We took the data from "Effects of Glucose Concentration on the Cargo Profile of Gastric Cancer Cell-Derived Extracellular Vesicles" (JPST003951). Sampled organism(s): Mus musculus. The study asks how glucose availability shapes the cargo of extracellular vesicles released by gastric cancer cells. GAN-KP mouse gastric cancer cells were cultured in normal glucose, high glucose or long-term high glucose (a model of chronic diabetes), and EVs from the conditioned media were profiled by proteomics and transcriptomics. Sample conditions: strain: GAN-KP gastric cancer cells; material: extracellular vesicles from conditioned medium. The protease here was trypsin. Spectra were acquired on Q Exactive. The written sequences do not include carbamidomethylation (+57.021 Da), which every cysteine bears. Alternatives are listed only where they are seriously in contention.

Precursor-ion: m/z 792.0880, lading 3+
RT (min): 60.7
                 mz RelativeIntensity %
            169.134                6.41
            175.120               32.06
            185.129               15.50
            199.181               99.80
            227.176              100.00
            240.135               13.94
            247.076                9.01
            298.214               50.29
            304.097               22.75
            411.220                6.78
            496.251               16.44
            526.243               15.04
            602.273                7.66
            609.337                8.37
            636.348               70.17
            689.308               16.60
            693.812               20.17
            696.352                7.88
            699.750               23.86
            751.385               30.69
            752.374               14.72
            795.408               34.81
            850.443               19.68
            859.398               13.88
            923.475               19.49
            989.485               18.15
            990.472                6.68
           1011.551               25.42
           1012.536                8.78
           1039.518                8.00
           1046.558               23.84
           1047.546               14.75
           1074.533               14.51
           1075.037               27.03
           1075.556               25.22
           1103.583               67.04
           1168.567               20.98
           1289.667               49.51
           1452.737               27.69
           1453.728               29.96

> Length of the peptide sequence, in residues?
21 residues long.

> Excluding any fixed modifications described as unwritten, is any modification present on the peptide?
Negative.

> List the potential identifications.
1. LLAVSGPFHYWGPVVDGQYLR | 99%

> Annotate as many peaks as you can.
175.120	y1
185.129	int(LA)
199.181	a2
227.176	b2
298.214	b3
636.348	y5
751.385	y6
795.408	y13^2
850.443	y7
989.485	y17^2
1046.558	y9
1074.533	y19^2
1075.037	y19^2 13C
1103.583	y10
1289.667	y11
1452.737	y12

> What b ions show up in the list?
b2 and b3.

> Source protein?
Thyroglobulin (Tg, O08710), residues 2468 to 2488.

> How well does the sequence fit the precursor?
The mass error is +6.4 ppm, as the calculated m/z is 792.0829.

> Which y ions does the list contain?
y1, y5, y6, y7, y9, y10, y11, y12, y13, y17 and y19.